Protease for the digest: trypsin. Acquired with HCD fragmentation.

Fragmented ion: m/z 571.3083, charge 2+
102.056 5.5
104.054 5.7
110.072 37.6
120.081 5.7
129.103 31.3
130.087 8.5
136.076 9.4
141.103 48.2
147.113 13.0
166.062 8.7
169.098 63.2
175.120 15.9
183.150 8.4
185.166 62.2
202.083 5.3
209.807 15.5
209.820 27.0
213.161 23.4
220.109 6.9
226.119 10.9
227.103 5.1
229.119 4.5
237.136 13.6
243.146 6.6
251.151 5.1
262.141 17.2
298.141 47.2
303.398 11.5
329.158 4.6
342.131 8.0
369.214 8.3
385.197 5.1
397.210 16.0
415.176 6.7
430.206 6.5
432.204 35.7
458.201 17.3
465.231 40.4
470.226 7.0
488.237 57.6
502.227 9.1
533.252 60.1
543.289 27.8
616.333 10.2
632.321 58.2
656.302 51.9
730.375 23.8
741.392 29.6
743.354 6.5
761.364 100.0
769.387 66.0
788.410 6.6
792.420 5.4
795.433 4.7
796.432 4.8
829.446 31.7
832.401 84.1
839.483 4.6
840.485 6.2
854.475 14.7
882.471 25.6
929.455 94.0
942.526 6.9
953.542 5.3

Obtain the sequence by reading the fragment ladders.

The precursor, m/z 571.3083 with charge state 2+, has neutral mass 1140.602 Da.

The y-ion series, read from the C-terminus, with a start of 19.018 (water plus a proton):
y1 175.120: +156.102 = R
y3 432.204: +257.084 = a gap that fits C(+57.02) + P, or E + Q (order open)
y4 533.252: +101.048 = T
y5 632.321: +99.069 = V
y6 761.364: +129.043 = E
y7 832.401: +71.037 = A
y8 929.455: +97.054 = P
How far from the last y ion to MH+? 212.15 = a gap that fits L/I + V (order open)

Putting the steps together: (212.15 Da)PAEVT(257.084 Da)R. This is not a full sequence.

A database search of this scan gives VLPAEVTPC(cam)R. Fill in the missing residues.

212.15: VL, 212.152 by calculation
257.084: PC(cam), 257.083 by calculation
Peptide mass: 1140.596 Da (calculated).

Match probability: 99%
Peak identities: 761.36 -> y6; 929.46 -> y8; 832.40 -> y7; 185.17 -> a2; 533.25 -> y4; 632.32 -> y5; 298.14 -> internal PAE; 465.23 -> y8 2+; 432.20 -> y3; 213.16 -> b2; 397.21 -> internal PAEV; 175.12 -> y1; 415.18 -> y3-NH3; 743.35 -> y6-H2O; 102.06 -> immonium E